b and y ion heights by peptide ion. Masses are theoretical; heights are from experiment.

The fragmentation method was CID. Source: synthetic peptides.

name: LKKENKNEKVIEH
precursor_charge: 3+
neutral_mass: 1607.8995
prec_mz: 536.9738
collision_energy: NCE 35
mz: [684.367,727.422,499.324,556.825,606.359,242.186,497.272,620.320,555.799,625.367,662.901,492.777,156.077,371.235,398.203,434.730,498.777,741.462,748.415,754.409,868.452,285.119,249.140,428.256,370.281,613.367,984.547,313.187]
rel_int: [999,939,488,143,143,131,131,131,119,107,107,83,71,59,59,59,59,59,59,59,59,48,36,36,24,24,24,12]
assignment: ["y11^2","b12^2","b4","b9^2","b10^2","b2","y4","y10^2","y9^2","y5","b11^2","b8^2","y1","b6^2","y3","y7^2","y8^2","b6","y12^2","y6","y7","y2","y4^2","b7^2","b3","b5","b8","y5^2"]

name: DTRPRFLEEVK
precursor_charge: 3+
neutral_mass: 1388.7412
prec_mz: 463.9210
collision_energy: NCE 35
mz: [572.791,246.181,622.325,508.270,509.290,147.113,443.748]
rel_int: [999,285,171,114,57,29,14]
assignment: ["b9^2","y2","b10^2","b8^2","y8^2","y1","b7^2"]

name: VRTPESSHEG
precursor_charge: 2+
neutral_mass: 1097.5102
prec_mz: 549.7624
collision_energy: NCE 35
mz: [512.246,447.725,757.384,894.443,583.320,516.205,342.141,843.348,670.352,742.300,256.177,357.224,429.173,500.228]
rel_int: [999,410,170,120,90,70,50,50,40,40,20,20,20,10]
assignment: ["b9^2","b8^2","b7","b8","b5","y5","y3","y8","b6","y7","b2","b3","y4","y9^2"]